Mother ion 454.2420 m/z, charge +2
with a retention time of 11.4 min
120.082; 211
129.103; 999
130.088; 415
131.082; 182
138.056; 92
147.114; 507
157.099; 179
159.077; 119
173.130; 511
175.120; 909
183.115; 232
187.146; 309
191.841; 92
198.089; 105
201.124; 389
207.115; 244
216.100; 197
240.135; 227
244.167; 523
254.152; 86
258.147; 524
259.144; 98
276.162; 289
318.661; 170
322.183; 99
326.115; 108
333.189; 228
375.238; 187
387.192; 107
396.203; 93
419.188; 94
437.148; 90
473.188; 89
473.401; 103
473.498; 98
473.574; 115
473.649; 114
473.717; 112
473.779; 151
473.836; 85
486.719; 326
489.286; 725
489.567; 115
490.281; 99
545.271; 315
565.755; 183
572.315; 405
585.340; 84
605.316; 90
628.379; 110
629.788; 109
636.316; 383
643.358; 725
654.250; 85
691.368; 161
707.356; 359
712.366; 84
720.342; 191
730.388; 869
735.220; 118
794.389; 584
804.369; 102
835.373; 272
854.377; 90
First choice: LSAM[Oxidation]NVTR
Posterior probability: 99%
PTMs: oxidation on M4 | Theoretical neutral mass: 906.4593 Da | Bonds covered: 6 of 7 | From protein: Structure-specific endonuclease subunit SLX4 (SLX4, Q8IY92) | Taxon: Homo sapiens | Specificity: one end was not made by the enzyme | Order not shown by the fragments: V6-T7
Assignments:
175.120 y1
375.238 y3
489.286 y4
636.316 y5
318.661 y5(2+)
707.356 y6
794.389 y7
201.124 b2
259.144 y2-NH3
572.315 y5-CH4SO
643.358 y6-CH4SO
730.388 y7-CH4SO
183.115 b2-H2O
254.152 b3-H2O
173.130 a2
244.167 a3

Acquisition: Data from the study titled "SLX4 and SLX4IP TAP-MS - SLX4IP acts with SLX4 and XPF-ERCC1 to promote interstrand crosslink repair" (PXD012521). Derived from Homo sapiens. Sample details: strain: HEK293T; material: cells; treatment: mitomycin C; dose: 100 ng/ml; time: 24 h; extract: tandem affinity purification (streptavidin and S-protein beads). Proteolysis was carried out with trypsin. Tandem mass spectra were obtained on Q Exactive by means of HCD fragmentation.